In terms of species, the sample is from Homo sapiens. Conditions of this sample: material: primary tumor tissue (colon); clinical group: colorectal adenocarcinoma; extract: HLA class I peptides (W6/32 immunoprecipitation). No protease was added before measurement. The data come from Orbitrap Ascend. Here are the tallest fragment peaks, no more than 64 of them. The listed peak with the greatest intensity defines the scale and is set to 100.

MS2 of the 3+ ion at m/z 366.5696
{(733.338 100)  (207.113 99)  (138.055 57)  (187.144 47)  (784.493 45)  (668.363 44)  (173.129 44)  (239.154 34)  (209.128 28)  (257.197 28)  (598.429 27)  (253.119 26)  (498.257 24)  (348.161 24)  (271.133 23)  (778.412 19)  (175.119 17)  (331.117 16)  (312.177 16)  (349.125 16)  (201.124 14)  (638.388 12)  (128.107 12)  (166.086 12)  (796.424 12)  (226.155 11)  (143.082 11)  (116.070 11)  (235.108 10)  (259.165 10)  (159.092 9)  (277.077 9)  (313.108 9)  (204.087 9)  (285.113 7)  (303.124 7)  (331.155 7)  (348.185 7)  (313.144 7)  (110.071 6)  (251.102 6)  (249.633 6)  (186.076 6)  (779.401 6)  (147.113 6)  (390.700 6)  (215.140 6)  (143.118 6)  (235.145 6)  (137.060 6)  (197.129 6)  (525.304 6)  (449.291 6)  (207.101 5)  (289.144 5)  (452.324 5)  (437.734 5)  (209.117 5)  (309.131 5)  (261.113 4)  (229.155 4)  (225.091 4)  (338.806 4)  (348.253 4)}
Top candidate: VTLGEPKLLK
P(correct): 98%
Other candidates: none
Error: +1.3 ppm
Bonds covered: 5 of 9
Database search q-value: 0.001
Protein match: Stabilizer of axonemal microtubules 5 (SAXO5, Q8NA69)
Taxon: Homo sapiens
Measured neutral mass: 1096.687 Da
Residues whose order the peaks leave open: V1-T2, G4-E5, P6-K7
Labelled peaks: 147.11 is y1; 173.13 is a2; 187.14 is y3++; 201.12 is b2; 449.29 is y8++; 598.43 is y5; 784.49 is y7